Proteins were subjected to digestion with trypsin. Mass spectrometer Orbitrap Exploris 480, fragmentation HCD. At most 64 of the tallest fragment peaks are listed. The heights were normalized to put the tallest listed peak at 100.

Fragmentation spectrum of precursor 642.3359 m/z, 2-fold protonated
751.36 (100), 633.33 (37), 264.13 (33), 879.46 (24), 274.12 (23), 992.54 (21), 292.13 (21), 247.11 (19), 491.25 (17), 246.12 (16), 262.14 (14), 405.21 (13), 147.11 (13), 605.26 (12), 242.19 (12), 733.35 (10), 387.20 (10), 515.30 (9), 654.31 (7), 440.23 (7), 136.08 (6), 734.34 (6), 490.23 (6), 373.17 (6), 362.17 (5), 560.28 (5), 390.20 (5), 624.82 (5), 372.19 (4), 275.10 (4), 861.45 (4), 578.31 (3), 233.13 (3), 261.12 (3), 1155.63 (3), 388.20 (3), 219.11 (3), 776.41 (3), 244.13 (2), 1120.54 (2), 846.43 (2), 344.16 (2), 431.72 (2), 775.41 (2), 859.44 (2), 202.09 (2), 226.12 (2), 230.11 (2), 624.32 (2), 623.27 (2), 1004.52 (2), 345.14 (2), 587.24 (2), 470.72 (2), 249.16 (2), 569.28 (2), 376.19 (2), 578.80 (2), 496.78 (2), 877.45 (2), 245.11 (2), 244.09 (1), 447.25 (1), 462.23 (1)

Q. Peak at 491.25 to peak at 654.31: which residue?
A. gap=163.06; residue=tyrosine (Y); residue mass=163.06

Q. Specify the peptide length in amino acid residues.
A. Residue count: 10.

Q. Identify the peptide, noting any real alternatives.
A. QYLKPYTQDK, confident, 99%

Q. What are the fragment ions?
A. 136.08: imm(Y), 147.11: y1, 230.11: int. TQ, 233.13: int. PY-CO, 242.19: int. LK, 244.09: int. QD, 244.13: y2-H2O, 245.11: y2-NH3, 261.12: int. PY, 262.14: y2, 264.13: a2, 274.12: b2-H2O, 275.10: b2-NH3, 292.13: b2, 344.16: int. PYT-H2O, 345.14: int. TQD, 362.17: int. PYT, 372.19: y3-H2O, 373.17: y3-NH3, 376.19: y6^2+, 387.20: b3-H2O, 390.20: y3, 405.21: b3, 431.72: y7-NH3^2+, 440.23: y7^2+, 490.23: int. PYTQ, 491.25: y4, 496.78: y8^2+, 515.30: b4-H2O, 560.28: b9-H2O^2+, 569.28: b9^2+, 578.31: y9^2+, 605.26: int. PYTQD, 633.33: precursor-H2O^2+, 654.31: y5, 733.35: y6-H2O, 734.34: y6-NH3, 751.36: y6, 775.41: b6-H2O, 861.45: y7-H2O, 877.45: b7-NH3, 879.46: y7, 992.54: y8, 1004.52: b8-H2O, 1120.54: b9-NH3

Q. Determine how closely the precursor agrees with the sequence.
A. From the calculated m/z, 642.3352, an error of +1.2 ppm follows.

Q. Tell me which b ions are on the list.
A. b2, b3 and b9.

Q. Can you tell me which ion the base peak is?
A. m/z 751.36 represents y6, namely the last 6 residues (PYTQDK), charge 1+.

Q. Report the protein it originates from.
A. Sex-specific storage-protein 2 (SP2, P20613), residues 443 to 452; it is shared, with other genes numbering 1.